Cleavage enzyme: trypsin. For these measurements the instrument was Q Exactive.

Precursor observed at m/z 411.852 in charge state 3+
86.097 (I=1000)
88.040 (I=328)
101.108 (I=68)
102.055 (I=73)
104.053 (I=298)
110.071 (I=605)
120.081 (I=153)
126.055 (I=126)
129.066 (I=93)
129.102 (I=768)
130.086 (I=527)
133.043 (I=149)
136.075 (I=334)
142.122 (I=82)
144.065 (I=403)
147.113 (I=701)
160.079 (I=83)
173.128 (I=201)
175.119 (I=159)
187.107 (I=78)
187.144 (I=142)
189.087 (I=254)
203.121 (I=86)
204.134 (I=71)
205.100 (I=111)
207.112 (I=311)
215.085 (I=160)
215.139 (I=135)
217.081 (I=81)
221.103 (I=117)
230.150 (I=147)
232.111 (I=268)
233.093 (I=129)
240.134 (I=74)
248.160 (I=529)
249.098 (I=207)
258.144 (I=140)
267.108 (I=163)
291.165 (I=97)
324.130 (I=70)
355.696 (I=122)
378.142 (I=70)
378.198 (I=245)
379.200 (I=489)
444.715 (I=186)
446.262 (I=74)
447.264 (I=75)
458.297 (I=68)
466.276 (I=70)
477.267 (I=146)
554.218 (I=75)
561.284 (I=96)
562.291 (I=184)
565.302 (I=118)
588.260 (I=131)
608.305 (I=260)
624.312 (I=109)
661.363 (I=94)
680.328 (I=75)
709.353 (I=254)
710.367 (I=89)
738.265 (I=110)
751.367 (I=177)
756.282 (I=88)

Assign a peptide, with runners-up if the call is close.
1. DTEHADSVMTK (secure)

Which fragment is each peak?
88.040 is a1+, 101.108 is immonium K, 102.055 is immonium E, 104.053 is immonium M, 110.071 is immonium H, 129.102 is y1-H2O+, 130.086 is y1-NH3+, 147.113 is y1+, 189.087 is a2+, 217.081 is b2+, 230.150 is y2-H2O+, 248.160 is y2+, 324.130 is int. HAD, 379.200 is y3+, 444.715 is y8++, 554.218 is b5+, 565.302 is y5+, 680.328 is y6+, 738.265 is b7-H2O+, 751.367 is y7+, 756.282 is b7+